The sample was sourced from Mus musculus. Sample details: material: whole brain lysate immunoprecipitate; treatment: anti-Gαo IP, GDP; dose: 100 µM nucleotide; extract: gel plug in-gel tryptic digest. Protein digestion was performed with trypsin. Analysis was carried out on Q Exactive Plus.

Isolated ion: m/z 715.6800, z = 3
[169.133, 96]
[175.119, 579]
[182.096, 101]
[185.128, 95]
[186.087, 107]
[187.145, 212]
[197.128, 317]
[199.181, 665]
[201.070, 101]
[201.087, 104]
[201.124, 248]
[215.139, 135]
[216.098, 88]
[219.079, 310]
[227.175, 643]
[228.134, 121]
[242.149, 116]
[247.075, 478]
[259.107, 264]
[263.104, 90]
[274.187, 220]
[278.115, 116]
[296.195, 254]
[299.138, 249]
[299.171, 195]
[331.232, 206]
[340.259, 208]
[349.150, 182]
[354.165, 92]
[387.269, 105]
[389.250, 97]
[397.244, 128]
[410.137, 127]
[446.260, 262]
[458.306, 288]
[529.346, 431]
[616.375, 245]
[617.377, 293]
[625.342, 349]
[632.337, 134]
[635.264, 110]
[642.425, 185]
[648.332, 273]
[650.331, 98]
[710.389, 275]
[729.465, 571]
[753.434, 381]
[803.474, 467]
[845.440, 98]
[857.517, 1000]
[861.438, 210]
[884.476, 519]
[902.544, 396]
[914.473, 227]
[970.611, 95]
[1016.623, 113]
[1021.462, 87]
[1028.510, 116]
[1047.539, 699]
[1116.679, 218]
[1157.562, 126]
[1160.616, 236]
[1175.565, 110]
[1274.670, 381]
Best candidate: MDYYNALNLYMHQVLTR
How sure: high, 99%
Calculated mass: 2144.0183 Da
Precursor error: -0.1 ppm
Bonds covered: 10 of 16
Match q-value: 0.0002
Source protein: F-box only protein 21 (Fbxo21, Q8VDH1)
Species: Mus musculus
Precursor neutral mass: 2144.018 Da
Residues the ladder does not order: M1-D2, Y4-L7, Q13-V14, L15-T16
What each peak is:
y1	175.119
y3	389.250
y5	616.375
y6	753.434
y7	884.476
y8	1047.539
y9	1160.616
y10	1274.670
b2	247.075
b3	410.137
a2	219.079
int NAL	299.171
int YNA	349.150